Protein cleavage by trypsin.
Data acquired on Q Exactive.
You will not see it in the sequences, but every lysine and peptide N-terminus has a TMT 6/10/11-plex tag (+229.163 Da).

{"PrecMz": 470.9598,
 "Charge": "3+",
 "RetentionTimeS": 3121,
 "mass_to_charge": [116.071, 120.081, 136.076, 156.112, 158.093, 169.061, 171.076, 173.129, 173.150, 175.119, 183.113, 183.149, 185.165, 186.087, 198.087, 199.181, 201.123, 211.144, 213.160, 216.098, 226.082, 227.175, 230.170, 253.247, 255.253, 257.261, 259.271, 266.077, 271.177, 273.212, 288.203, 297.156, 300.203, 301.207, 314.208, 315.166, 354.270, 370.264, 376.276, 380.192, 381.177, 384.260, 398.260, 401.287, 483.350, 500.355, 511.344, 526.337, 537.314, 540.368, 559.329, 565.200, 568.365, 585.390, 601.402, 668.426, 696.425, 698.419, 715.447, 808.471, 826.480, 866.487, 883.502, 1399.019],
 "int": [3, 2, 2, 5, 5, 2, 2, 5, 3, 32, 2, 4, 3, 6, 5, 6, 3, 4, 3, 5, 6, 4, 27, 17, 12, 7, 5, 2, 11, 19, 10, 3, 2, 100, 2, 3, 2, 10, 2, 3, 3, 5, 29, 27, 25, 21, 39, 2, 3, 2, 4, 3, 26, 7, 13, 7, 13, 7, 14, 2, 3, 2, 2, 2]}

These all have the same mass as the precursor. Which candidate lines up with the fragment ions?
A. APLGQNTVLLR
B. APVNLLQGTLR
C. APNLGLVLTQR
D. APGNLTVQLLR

(A)
Matched ions (b and y): 11 for A, 4 for B, 3 for C and 5 for D.

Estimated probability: 99%
Assigned peaks: y1 (175.119), y2 (288.203), y3 (401.287), y4 (500.355), y5 (601.402), y6 (715.447), b1 (301.207), b2 (398.260), b3 (511.344), b4 (568.365), b5 (696.425), y1-NH3 (158.093), y2-NH3 (271.177), y3-NH3 (384.260), y6-NH3 (698.419), y7-NH3 (826.480), y8-NH3 (883.502), a1 (273.212), a2 (370.264), a3 (483.350), a4 (540.368), a5 (668.426), internal-TV-CO (173.129), internal-TV-H2O (183.113), internal-PL-CO (183.149), internal-VL-CO (185.165), internal-GQ (186.087), internal-NT-H2O (198.087), internal-LL-CO (199.181), internal-TV (201.123), internal-PL (211.144), internal-VL (213.160), internal-NT (216.098), internal-LL (227.175), internal-NTV-H2O (297.156), internal-TVL (314.208), internal-NTV (315.166), cleaved tag (230.170)